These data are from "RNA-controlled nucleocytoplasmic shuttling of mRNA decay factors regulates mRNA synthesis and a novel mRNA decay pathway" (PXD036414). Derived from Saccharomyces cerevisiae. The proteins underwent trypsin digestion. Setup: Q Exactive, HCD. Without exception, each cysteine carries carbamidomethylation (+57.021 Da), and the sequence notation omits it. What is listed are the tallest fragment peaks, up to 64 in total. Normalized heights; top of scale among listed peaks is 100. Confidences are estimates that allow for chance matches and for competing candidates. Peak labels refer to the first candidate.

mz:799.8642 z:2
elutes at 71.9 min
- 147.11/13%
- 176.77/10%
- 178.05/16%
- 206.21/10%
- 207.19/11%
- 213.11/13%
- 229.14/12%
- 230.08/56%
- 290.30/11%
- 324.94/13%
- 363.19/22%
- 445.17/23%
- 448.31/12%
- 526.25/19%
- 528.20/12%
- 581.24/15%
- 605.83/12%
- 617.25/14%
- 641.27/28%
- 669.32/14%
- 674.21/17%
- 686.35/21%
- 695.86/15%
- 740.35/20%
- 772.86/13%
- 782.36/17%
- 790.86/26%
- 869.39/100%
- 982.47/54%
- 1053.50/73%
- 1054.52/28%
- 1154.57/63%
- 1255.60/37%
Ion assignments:
- 147.11: y_1
- 363.19: y_3
- 526.25: y_4
- 641.27: y_5
- 740.35: y_6
- 869.39: y_7
- 982.47: y_8
- 1053.50: y_9
- 1154.57: y_10
- 1255.60: y_11
- 230.08: b_2
- 445.17: b_4
- 617.25: b_6
- 528.20: b_5-H2O
- 790.86: parent-H2O 2+
First choice: NDNTTAIEVDYSEK - 0.99
Monoisotopic mass: 1597.7108 Da; Mass error: +1.9 ppm; Share of listed intensity explained: 68%; Bond coverage: 11 of 13; Organism: Saccharomyces cerevisiae; Residues the ladder does not order: N1-D2, S12-E13